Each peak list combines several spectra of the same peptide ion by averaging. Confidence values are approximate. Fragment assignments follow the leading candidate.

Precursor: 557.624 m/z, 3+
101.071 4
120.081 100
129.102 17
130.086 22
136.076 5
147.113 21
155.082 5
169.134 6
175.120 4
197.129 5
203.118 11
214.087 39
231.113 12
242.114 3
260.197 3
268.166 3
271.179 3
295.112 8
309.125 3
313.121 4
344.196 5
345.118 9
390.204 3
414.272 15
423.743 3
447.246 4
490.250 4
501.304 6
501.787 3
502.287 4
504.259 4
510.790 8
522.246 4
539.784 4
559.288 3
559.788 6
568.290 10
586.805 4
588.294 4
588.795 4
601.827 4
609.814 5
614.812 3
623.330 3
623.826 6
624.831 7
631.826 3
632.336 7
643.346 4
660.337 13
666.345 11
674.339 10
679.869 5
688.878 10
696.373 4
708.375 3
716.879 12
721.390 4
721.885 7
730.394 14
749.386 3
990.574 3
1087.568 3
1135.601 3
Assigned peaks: 147.11 y1 +K | 260.20 y2 +L | 414.27 y4 +PG | 501.30 y5 +S | 632.34 y12++ | 688.88 y13++ +L | 295.11 b2 +FM(ox) | 129.10 y1-H2O | 130.09 y1-NH3 | 623.33 y12-H2O++ | 623.83 y12-NH3++ | 231.11 b2-CH4SO | 344.20 b3-CH4SO | 155.08 PG internal | 242.11 SPG internal | 268.17 PGL internal | 101.07 imm. Q | 120.08 imm. F
Best candidate: FM(ox)LQDLLGVVSPGLK with a potassium ion in place of a proton (+37.956 Da) (unlocalised)
Probability correct: 99%
Lower-ranked matches: none
Taxon: Escherichia coli

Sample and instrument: Species of origin: Escherichia coli. Frag. method: HCD.